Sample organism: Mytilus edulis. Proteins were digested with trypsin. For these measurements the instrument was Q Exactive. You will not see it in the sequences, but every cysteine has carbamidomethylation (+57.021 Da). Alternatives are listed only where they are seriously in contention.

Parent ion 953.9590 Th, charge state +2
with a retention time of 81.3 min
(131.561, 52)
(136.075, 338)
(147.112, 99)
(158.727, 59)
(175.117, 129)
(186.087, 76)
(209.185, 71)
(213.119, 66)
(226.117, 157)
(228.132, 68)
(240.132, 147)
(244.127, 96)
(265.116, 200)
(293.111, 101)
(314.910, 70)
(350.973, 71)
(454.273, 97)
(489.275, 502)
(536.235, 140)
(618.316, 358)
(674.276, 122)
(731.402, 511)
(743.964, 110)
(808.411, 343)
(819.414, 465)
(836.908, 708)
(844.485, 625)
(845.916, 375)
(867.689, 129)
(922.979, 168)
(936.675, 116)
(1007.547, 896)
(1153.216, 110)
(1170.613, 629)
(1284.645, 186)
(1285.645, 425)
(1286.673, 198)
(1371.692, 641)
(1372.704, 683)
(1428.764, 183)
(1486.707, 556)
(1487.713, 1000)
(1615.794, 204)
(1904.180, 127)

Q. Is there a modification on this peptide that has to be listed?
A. None to report.

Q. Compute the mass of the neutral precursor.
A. The expression (m/z − 1.00728) × 2 evaluates to 1905.903 Da.

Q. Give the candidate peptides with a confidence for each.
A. YEKDSNYYLLESVQR
Match confidence: 0.99

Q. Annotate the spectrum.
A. 136.075 Y immonium; 175.117 y(1); 228.132 int. VQ; 244.127 int. KD; 265.116 a(2); 293.111 b(2); 489.275 y(4); 536.235 b(4); 618.316 y(5); 731.402 y(6); 844.485 y(7); 1007.547 y(8); 1170.613 y(9); 1284.645 y(10); 1371.692 y(11); 1372.704 y(11) M+1; 1486.707 y(12); 1487.713 y(12) M+1

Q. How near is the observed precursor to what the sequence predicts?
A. The deviation from the calculated m/z of 953.9627 is -3.9 ppm.

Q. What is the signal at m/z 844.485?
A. m/z 844.485 is identified as y(7), representing the last 7 residues (LLESVQR), charge 1+.

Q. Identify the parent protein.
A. glutamate dehydrogenase [NAD(P)(+)] (MEDL_31120, A0A8S3SAR2), residues 456 to 470.